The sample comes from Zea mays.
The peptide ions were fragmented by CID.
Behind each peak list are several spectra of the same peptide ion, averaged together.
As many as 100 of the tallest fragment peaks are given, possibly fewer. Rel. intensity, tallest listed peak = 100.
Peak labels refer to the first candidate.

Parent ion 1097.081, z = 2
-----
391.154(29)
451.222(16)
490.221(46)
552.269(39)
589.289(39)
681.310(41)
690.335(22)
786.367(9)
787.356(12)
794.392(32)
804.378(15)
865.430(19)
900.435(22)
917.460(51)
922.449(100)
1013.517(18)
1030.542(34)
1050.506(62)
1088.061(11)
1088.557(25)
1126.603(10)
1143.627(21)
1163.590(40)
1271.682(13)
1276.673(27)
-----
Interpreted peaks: [(451.222, "y3 +FER"), (552.269, "y4 +T"), (681.310, "y5 +E"), (794.392, "y6 +L"), (865.430, "y7 +A"), (922.449, "y8 +G"), (1050.506, "y9 +Q"), (1163.590, "y10 +L"), (1276.673, "y11 +L"), (391.154, "b3 +FNE"), (490.221, "b4 +V"), (589.289, "b5 +V"), (690.335, "b6 +T"), (804.378, "b7 +N"), (917.460, "b8 +L"), (1030.542, "b9 +L"), (1143.627, "b10 +L"), (1271.682, "b11 +Q"), (786.367, "b7-H2O"), (787.356, "b7-NH3"), (900.435, "b8-NH3"), (1013.517, "b9-NH3"), (1126.603, "b10-NH3"), (1088.061, "prec-H2O^2"), (1088.557, "prec-NH3^2")]
Candidate sequences:
- FNEVVTNLLLQGALETFER (confidence 99%)
Modified residues: none
Elemental formula: C99H157N25O31
Theoretical neutral mass: 2192.1477 Da
Explained intensity: 100%
Bonds covered: 14 of 18
Order not shown by the fragments: F1-E3, F17-R19